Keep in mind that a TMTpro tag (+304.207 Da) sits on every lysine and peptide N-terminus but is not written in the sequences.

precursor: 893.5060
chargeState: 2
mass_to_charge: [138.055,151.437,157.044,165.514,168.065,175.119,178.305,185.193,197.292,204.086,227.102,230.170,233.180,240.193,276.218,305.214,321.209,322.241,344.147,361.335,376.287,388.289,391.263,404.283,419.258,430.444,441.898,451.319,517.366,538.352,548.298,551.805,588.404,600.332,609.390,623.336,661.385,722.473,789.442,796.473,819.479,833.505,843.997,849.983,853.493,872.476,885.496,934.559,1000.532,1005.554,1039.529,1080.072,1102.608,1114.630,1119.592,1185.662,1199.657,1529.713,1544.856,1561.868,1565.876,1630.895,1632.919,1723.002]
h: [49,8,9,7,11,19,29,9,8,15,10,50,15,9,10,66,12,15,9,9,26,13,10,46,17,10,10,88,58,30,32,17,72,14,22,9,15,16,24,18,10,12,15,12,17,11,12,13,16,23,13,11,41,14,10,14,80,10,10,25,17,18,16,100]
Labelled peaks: y1 (451.319) | y2 (538.352) | y3 (609.390) | y4 (722.473) | b1 (419.258) | b2 (548.298) | b3 (661.385) | b4 (789.442) | y5-NH3 (833.505) | b5-CH4SO (872.476) | b6-CH4SO (1000.532) | a1 (391.263) | cleaved tag (305.214)
Suggested sequence: NELQM(+15.99)QLASK - very high, 99%
Modified residues: oxidation on M5
Monoisotopic mass: 1784.9952 Da
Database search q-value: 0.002
Observed mass: 1784.997 Da

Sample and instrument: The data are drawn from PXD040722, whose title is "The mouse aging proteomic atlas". Taxon: Mus musculus. The proteins were cleaved with trypsin. Run on Orbitrap Fusion Lumos.